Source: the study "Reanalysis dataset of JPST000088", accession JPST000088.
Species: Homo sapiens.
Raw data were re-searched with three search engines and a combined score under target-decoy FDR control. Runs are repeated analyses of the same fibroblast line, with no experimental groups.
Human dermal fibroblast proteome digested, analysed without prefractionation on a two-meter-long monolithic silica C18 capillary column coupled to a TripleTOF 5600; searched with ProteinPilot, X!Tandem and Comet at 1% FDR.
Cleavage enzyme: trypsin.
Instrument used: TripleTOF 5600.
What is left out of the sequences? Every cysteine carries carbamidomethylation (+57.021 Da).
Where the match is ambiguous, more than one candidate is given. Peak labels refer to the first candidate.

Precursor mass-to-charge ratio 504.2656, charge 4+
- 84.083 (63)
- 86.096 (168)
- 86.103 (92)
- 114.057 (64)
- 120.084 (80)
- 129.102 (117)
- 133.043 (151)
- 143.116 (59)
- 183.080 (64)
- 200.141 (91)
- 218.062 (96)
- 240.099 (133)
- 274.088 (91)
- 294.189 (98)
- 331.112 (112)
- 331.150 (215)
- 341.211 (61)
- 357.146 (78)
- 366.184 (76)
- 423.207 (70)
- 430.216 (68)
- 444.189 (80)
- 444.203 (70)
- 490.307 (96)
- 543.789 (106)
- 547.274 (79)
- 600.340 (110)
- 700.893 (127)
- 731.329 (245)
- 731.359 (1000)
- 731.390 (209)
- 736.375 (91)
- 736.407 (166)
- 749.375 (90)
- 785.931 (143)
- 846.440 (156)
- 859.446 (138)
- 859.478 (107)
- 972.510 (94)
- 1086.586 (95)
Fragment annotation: 731.359 [y6], 366.184 [y6²⁺], 859.446 [y7 +K], 1086.586 [y9 +NL], 543.789 [y9²⁺], 600.340 [y10²⁺ +L], 736.407 [y13²⁺ +ASN], 785.931 [y14²⁺ +V], 114.057 [b1 +(+42.01)-A], 274.088 [b2 +C], 331.112 [b3 +G], 444.189 [b4 +L], 218.062 [internal CG], 331.150 [internal CGL], 430.216 [internal CGLV], 84.083 [K-NH3 immonium], 86.096 [L/I immonium], 133.043 [C(cam) immonium]
Call: (+42.01)-ACGLVASNLNLKPGECLR, 99%
Monoisotopic mass: 2013.0136 Da
Precursor mass error: +9.8 ppm
Matched intensity: 56%
Bond coverage: 9 of 17
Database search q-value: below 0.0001
Source protein: Galectin-1 (LGALS1, P09382)
Organism: Homo sapiens
Precursor neutral mass: 2013.033 Da